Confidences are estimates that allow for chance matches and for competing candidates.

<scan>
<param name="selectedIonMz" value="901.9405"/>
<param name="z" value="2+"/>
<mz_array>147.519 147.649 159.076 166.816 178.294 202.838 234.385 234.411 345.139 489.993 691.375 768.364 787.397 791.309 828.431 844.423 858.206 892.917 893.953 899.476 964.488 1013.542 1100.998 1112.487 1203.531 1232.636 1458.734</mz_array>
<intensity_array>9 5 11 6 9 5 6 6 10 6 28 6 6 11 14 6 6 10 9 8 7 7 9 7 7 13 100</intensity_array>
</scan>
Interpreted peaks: y13 at 1458.734, y6 at 691.375, y7 at 828.431, y11 at 1232.636, b2 at 159.076, b8 at 791.309, b4 at 345.139, prec-H2O^2 at 892.917, y8 at 899.476, b11 at 1112.487, y14^2 at 787.397
Top candidate: SAADPEGYLAHPVNAYK (confidence 99%)
Mass error: +1.6 ppm
Bonds covered: 8 of 16
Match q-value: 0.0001
From protein: Prolyl 4-hydroxylase subunit alpha-2 (P4ha2, Q60716)
Protein's organism: Mus musculus
Observed mass: 1801.866 Da
Stretches of unproven order: S1-A2, P5-E6, G7-Y8, P12-K17

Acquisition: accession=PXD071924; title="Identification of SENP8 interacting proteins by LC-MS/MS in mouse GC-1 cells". Sampled organism(s): Mus musculus. Sample details: strain: GC-1 spermatogonial cell line; material: cell lysate; genotype: Flag-SENP8 overexpression; extract: anti-Flag immunoprecipitation, in-gel digest. The digesting enzyme was trypsin. Note that the instrument was Orbitrap Fusion Lumos. Peaks come from MaxQuant's processed lists, in which most multiply charged fragments are given as 1+.